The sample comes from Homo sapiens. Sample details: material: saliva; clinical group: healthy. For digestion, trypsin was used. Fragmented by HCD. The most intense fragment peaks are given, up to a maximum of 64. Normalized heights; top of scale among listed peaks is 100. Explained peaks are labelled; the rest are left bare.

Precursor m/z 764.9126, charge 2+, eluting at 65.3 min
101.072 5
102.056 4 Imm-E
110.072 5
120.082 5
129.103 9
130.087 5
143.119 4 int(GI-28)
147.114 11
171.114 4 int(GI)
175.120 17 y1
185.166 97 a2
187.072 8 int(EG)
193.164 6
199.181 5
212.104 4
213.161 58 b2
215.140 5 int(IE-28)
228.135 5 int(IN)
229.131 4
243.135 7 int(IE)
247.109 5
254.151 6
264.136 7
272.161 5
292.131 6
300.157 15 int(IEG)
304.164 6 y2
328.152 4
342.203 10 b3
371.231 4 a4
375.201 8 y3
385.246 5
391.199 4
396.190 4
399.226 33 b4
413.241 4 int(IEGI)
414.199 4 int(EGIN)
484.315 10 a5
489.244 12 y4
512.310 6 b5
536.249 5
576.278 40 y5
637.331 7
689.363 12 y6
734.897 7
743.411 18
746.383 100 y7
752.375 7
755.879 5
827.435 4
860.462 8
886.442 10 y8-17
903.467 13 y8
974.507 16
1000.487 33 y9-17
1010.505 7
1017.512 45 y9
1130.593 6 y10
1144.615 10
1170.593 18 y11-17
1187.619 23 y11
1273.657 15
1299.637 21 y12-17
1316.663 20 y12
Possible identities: {"VIEGINR[Deamidated]GLSNAER": 0.99}
PTMs: citrullination on R7
Precursor error: +6.6 ppm
Intensity explained: 76%
Backbone bonds with an ion: 12 of 13
From protein: Suprabasin (SBSN, Q6UWP8)
Species: Homo sapiens
Measured neutral mass: 1527.811 Da
Order not shown by the fragments: V1-I2